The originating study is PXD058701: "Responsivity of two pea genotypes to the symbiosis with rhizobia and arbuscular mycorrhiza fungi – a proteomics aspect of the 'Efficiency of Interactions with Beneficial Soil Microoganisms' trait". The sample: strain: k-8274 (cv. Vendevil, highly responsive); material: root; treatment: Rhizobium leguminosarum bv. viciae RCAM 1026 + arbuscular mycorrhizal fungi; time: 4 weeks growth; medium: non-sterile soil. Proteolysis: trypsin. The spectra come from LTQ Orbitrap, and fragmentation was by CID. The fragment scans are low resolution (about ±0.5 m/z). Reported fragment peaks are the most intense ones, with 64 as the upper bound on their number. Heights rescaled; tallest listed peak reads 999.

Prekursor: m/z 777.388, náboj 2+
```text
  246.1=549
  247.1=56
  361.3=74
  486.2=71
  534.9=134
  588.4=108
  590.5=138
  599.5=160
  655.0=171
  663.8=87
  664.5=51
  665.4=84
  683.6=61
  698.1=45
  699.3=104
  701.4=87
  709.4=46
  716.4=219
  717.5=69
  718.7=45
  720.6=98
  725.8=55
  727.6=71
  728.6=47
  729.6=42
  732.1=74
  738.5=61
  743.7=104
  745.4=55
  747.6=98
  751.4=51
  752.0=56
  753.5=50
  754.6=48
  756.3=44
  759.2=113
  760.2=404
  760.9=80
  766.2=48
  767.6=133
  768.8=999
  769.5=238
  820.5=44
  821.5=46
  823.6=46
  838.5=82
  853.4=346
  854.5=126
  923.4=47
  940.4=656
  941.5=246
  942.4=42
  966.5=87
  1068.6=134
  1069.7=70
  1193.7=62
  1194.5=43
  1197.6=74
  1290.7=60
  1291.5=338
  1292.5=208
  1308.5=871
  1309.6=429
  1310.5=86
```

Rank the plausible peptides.
NIEEKSHQQVDAR
Probability correct: 99%

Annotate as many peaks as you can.
768.8 -> parent-H2O++ | 1308.5 -> b_11 | 940.4 -> y_8 | 246.1 -> y_2 | 1309.6 -> b_11 isotope | 853.4 -> y_7 | 1291.5 -> b_11-NH3 | 941.5 -> y_8 isotope | 716.4 -> y_6 | 1292.5 -> b_11-NH3 isotope | 655.0 -> b_11++ or y_11-H2O++ | 599.5 -> y_10++ | 590.5 -> y_10-H2O++ | 1068.6 -> y_9 | 534.9 -> y_9++ | 854.5 -> y_7 isotope | 588.4 -> y_5 | 699.3 -> y_6-NH3 | 720.6 -> y_12++ | 701.4 -> b_6 | 966.5 -> b_8 | 663.8 -> y_11++ | 838.5 -> b_7 | 1197.6 -> y_10 | 361.3 -> y_3 | 486.2 -> b_4 | 1069.7 -> y_9 isotope | 717.5 -> y_6 isotope | 1193.7 -> b_10 | 1290.7 -> b_11-H2O | 923.4 -> y_8-NH3 | 821.5 -> b_7-NH3 | 820.5 -> b_7-H2O | 1194.5 -> b_10 isotope

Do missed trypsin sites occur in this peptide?
missed=1; after K5.

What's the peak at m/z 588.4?
The ion y_5 accounts for m/z 588.4: the last 5 residues (QVDAR), charge 1+.

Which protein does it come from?
Sulfurtransferase (KIW84_010268, A0A9D4YKE6, Pisum sativum), residues 254 to 266.